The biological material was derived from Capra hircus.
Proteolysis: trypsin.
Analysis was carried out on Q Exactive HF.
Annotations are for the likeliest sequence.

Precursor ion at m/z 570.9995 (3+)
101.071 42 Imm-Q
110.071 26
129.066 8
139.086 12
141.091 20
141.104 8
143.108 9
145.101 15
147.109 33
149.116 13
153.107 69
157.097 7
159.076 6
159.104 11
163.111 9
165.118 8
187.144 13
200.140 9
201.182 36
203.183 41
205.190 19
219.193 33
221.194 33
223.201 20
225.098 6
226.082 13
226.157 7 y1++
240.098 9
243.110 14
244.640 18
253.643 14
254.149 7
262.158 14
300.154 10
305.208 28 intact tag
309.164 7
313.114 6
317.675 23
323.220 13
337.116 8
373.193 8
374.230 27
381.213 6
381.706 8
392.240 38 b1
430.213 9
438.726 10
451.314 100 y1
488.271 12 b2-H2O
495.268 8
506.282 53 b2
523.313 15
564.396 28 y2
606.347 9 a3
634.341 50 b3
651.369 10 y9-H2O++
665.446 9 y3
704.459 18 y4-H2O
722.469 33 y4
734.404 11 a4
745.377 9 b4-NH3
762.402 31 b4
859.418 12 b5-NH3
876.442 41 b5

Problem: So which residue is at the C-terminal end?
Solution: K, that is, lysine.

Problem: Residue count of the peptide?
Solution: The peptide is 10 residues long.

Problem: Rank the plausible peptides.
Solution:
1. (+304.21)-SNQQNLGTIK(+304.21)	very strong, 99%

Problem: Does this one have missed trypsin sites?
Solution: Missed cleavages: none.

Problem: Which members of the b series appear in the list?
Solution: b1, b2, b3, b4 and b5.

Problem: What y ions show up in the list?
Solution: y1, y2, y3 and y4.